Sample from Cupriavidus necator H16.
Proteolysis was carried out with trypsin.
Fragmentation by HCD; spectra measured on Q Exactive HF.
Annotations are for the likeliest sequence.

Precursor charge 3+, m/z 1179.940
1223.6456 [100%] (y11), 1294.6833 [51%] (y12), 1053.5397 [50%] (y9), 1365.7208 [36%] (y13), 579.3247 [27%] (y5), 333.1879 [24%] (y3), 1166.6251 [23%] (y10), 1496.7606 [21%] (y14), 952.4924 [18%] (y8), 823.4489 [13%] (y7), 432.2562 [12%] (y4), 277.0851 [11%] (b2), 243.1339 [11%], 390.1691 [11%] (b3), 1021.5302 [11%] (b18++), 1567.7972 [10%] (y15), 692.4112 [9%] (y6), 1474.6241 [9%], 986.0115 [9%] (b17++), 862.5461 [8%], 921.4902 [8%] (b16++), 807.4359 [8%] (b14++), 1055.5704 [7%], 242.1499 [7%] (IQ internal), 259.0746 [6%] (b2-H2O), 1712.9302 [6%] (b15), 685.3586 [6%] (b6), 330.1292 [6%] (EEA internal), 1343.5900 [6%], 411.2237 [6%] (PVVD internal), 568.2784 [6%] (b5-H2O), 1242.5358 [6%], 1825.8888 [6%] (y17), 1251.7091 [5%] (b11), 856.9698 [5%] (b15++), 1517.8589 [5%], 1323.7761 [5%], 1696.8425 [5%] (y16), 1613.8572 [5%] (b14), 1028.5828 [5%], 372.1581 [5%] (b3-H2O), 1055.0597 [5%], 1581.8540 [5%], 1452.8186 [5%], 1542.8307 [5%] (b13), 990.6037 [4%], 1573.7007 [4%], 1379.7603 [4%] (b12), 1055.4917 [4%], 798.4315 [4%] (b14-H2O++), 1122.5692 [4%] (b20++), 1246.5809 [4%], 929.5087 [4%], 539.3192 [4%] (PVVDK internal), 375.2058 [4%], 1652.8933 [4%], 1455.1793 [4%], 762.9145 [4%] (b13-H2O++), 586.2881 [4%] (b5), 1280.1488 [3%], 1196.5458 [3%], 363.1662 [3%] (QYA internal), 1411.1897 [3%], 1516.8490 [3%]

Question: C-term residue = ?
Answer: Arginine (R)

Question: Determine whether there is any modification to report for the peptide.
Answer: Yes. The peptide carries the following: oxidation on M2.

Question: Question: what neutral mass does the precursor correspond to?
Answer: The value is 3536.798 Da, the product of (m/z − 1.00728) and 3.

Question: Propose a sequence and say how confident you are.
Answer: EM(ox)LPVVDKPLIQYAVEEAMAAGITEMIFVTGR - almost certain

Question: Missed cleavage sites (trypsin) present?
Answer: The peptide contains none.

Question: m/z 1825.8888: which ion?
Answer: The ion y17 accounts for m/z 1825.8888: the last 17 residues (EEAMAAGITEMIFVTGR), charge 1+.